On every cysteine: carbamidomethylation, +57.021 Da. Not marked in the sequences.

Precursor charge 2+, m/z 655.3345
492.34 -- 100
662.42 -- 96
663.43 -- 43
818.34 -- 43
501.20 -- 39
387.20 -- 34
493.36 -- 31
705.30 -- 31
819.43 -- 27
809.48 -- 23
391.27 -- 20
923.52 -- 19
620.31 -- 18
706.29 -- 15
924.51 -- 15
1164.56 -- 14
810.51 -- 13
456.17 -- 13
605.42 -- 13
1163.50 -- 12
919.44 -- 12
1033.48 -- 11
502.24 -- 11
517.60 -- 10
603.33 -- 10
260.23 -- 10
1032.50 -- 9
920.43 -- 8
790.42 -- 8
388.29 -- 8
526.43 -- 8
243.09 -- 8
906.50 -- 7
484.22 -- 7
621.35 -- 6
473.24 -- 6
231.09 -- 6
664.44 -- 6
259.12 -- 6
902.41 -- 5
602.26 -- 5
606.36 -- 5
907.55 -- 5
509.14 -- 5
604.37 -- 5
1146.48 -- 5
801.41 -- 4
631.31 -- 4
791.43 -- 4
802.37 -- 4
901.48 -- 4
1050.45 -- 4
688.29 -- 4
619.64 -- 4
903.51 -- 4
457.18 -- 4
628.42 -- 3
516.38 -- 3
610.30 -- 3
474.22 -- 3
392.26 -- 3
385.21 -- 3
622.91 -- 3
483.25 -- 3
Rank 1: [-17.0265]-QFQNFGITMLK
Probability correct: 0.99
Molecular formula: C61H92N14O16S
Calculated mass: 1308.6536 Da
Precursor error: +0.6 ppm
Share of listed intensity explained: 85%
Backbone bonds with an ion: 9 of 10
Protein's organism: Trypanosoma cruzi
Order not fixed by the main ion series: Q1-F2
Fragment assignments: 231.09 a2, 259.12 b2, 260.23 y2, 387.20 b3, 388.29 b3 isotope, 391.27 y3, 392.26 y3 isotope, 473.24 a4, 483.25 b4-H2O, 484.22 b4-NH3, 492.34 y4, 493.36 y4 isotope, 501.20 b4, 502.24 b4 isotope, 526.43 y9++, 605.42 y5, 606.36 y5 isotope, 620.31 a5, 631.31 b5-NH3, 662.42 y6, 663.43 y6 isotope, 688.29 b6-NH3, 705.30 b6, 706.29 b6 isotope, 790.42 a7, 801.41 b7-NH3, 809.48 y7, 810.51 y7 isotope, 818.34 b7, 819.43 b7 isotope, 901.48 b8-H2O, 902.41 b8-NH3, 903.51 b8-NH3 isotope, 906.50 y8-NH3, 907.55 y8-NH3 isotope, 919.44 b8, 920.43 b8 isotope, 923.52 y8, 1032.50 b9-H2O, 1033.48 b9-NH3, 1050.45 b9, 1146.48 b10-NH3, 1163.50 b10

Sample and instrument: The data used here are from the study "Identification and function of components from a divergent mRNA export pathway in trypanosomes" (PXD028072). The sample analysed here came from Trypanosoma cruzi Dm28c. Sample conditions: strain: Dm28c; genotype: wild type. The proteins were cleaved with trypsin. Spectra from LTQ Orbitrap XL ETD. Fragment m/z values are accurate only to about 0.5.